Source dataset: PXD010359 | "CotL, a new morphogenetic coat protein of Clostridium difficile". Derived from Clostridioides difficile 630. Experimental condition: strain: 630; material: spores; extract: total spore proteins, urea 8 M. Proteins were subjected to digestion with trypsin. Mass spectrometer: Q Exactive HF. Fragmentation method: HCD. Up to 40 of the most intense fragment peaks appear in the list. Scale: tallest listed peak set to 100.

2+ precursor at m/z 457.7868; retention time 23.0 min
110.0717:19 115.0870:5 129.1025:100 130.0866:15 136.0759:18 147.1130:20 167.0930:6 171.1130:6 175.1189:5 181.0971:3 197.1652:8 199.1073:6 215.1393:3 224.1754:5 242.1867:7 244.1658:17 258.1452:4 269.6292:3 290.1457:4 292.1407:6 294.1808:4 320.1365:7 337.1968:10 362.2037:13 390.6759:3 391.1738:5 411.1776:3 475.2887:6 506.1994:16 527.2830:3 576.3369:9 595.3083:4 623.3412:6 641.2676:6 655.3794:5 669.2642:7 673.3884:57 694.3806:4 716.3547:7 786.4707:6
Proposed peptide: KLPTISQK (confidence 50%) or KLPTLSQK (confidence 50%)
I/L variants: identical fragment masses.
Fragment annotation for the first candidate:
ion	m/z
y(1)-H2O	129.1025
y(1)-NH3	130.0866
y(1)	147.1130
b(2)-H2O	224.1754
b(2)	242.1867
y(2)-NH3	258.1452
y(6)²⁺	337.1968
y(3)	362.2037
y(4)	475.2887
int PTISQ	527.2830
y(5)	576.3369
y(6)-H2O	655.3794
y(6)	673.3884
y(7)	786.4707